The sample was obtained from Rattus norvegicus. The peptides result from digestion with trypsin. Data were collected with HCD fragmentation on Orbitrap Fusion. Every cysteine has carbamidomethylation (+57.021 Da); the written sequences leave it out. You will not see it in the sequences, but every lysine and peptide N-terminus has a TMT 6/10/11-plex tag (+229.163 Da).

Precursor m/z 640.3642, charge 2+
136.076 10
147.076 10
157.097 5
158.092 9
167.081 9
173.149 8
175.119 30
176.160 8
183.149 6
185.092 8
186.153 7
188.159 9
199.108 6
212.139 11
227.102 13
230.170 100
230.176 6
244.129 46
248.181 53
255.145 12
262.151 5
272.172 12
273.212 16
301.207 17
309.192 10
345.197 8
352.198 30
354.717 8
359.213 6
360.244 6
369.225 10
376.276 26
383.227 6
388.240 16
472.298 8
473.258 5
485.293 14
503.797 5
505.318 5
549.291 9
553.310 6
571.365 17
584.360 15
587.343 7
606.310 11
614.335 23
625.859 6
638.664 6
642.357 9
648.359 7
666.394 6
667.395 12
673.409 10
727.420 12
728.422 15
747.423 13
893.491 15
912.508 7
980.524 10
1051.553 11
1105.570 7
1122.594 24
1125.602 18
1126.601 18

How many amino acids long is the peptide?
10 amino acid residues.

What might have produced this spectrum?
ASPELPSPPR
Confidence: high, 99%

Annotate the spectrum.
158.092: y1-NH3; 175.119: y1; 230.170: cleaved tag; 255.145: y2-NH3; 272.172: y2; 273.212: a1; 301.207: b1; 352.198: y3-NH3; 360.244: a2; 369.225: y3; 388.240: b2; 485.293: b3; 553.310: y5; 614.335: b4; 666.394: y6; 727.420: b5; 893.491: b7-H2O

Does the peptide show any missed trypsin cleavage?
Zero.

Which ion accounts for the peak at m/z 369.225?
The peak at m/z 369.225 is assigned to y3, which represents the last 3 residues (PPR), charge 1+.

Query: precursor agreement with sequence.
The calculated m/z equals 640.3640; accordingly, the error equals +0.3 ppm.